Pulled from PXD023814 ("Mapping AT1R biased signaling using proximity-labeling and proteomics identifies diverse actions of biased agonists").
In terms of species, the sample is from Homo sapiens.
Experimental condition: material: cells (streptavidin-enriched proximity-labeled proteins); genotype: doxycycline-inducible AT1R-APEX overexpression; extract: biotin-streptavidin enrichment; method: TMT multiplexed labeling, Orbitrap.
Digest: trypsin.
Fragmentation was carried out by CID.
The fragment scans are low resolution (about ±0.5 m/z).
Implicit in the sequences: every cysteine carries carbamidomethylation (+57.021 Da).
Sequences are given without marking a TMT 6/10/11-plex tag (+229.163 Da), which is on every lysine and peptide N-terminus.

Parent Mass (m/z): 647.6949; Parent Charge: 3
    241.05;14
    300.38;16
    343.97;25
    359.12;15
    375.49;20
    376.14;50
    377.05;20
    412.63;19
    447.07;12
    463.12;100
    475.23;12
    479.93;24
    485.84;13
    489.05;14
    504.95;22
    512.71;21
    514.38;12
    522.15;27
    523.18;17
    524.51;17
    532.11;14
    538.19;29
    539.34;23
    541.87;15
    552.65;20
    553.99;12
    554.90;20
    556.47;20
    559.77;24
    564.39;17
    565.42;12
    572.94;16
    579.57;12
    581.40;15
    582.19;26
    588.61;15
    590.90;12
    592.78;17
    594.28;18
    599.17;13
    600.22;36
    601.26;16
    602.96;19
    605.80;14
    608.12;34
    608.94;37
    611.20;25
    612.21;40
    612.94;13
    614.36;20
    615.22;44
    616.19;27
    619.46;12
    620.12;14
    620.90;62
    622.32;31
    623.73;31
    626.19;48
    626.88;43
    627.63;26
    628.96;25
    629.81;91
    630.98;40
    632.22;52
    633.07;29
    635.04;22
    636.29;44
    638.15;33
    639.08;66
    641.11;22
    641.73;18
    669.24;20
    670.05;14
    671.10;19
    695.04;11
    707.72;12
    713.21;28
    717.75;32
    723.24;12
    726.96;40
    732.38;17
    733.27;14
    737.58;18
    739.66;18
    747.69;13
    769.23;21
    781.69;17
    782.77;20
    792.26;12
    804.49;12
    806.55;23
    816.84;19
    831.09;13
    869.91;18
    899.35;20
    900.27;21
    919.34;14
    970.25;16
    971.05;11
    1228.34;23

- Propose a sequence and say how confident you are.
  NLVLDDAEEIHSK [99%]

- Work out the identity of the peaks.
  376.14: y1
463.12: y2
600.22: y3
713.21: y4
343.97: b1
669.24: b4
899.35: b6
485.84: b7^2+
615.22: b9^2+
739.66: b11^2+
359.12: y1-17
582.19: y3-18
538.19: b3-18
641.73: p-18^3+
601.26: y3 isotope

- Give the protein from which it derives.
  Small nuclear ribonucleoprotein E (SNRPE, P62304), residues 55 to 67.